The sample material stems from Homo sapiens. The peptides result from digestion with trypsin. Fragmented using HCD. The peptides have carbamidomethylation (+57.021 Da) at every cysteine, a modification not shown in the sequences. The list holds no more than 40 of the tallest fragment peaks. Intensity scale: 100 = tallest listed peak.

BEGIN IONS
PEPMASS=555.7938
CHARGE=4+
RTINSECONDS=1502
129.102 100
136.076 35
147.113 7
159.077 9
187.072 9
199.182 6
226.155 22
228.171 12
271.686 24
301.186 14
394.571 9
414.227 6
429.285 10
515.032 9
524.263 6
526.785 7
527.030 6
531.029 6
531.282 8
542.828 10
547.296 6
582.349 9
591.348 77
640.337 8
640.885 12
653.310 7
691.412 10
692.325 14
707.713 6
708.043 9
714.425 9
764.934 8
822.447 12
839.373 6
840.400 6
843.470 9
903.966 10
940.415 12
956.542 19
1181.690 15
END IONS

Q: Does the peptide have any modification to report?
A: Yes, specifically oxidation on M7.

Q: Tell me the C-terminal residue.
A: Lysine, K.

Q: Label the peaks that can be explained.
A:
129.102 y1-H2O
136.076 imm(Y)
147.113 y1
159.077 internal GE-CO
187.072 internal GE
226.155 y2-H2O
228.171 b2
271.686 y5++
301.186 y3
394.571 y11+++
414.227 b4
429.285 y4
531.029 y19++++
531.282 y19++++ iso1
542.828 y10++
582.349 y11-H2O++
591.348 y11++
640.337 internal PKLEGD
640.885 y12++
691.412 y13++
692.325 b6
707.713 y19+++
708.043 y19+++ iso1
714.425 y7
764.934 y14++
822.447 y15++
839.373 b7
843.470 y8
903.966 y16++
940.415 b8
956.542 y9
1181.690 y11

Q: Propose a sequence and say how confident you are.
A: VKGEYDM(+15.99)TVPKLEGDLKGPK
Certainty: 99%
Other contenders: none